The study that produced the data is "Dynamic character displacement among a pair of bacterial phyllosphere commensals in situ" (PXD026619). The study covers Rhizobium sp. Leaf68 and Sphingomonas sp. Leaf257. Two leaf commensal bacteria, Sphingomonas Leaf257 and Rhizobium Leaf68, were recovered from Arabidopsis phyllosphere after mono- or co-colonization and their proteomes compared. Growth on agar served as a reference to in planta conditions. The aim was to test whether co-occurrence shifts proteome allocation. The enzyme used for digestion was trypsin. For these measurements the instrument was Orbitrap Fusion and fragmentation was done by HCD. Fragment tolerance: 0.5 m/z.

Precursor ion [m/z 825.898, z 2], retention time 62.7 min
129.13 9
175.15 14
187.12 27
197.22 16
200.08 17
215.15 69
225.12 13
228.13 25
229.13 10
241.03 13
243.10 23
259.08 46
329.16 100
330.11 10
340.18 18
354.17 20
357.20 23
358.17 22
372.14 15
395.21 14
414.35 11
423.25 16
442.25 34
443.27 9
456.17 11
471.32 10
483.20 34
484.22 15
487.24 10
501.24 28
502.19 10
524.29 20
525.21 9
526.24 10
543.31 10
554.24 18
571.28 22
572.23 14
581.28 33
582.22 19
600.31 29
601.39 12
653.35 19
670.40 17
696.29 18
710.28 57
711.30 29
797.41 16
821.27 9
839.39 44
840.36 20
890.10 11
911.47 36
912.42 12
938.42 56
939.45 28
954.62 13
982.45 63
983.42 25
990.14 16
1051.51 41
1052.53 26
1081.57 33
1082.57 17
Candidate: EIEEVIVEGEEGYR
Confidence: secure, 99%
Competing matches: none close
Mods: none | Intensity explained: 43% | Protein: Ribonuclease E (rne, A0ABU5LQ99) | Residues: 301-314 | Order not fixed by the main ion series: E1-I2, G12-Y13
Peak identities: 175.15 y1, 395.21 y3, 524.29 y4, 653.35 y5, 710.28 y6, 839.39 y7, 938.42 y8, 1051.51 y9, 526.24 y9++, 243.10 b2, 372.14 b3, 501.24 b4, 600.31 b5, 225.12 b2-H2O, 354.17 b3-H2O, 483.20 b4-H2O, 215.15 a2, 502.19 b4 13C, 525.21 y4 13C, 601.39 b5 13C, 711.30 y6 13C, 840.36 y7 13C, 939.45 y8 13C, 1052.53 y9 13C